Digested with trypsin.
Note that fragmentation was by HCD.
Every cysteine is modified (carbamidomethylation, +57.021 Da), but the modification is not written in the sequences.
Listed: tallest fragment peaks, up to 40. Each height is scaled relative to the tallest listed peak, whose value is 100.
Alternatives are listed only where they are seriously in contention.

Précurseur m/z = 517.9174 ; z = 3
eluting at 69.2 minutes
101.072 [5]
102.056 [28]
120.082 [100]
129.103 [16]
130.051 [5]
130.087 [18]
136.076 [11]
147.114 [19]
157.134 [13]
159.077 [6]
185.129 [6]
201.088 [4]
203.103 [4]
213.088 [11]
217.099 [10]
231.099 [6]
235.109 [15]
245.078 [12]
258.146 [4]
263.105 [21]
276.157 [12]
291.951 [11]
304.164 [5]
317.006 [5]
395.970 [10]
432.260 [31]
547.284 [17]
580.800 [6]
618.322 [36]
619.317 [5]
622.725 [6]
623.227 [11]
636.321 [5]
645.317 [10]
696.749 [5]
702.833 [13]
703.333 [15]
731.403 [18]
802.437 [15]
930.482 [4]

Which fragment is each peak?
{"imm. Q": 101.072, "imm. E": 102.056, "imm. F": 120.082, "y1-H2O": 129.103, "y1-NH3": 130.087, "y1": 147.114, "AL-CO internal": 157.134, "AL internal": 185.129, "ET-CO internal": 203.103, "ET-H2O internal": 213.088, "ET internal": 231.099, "a2": 235.109, "DE internal": 245.078, "b2": 263.105, "y3": 432.260, "y4": 547.284, "y10 2+": 580.800, "y5": 618.322, "y11-H2O 2+": 636.321, "y11 2+": 645.317, "y12 2+": 702.833, "y12 2+ M+1": 703.333, "y6": 731.403, "y7": 802.437}

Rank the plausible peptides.
FDETEQALAN[Deamidated]ERK, 99%

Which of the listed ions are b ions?
b2.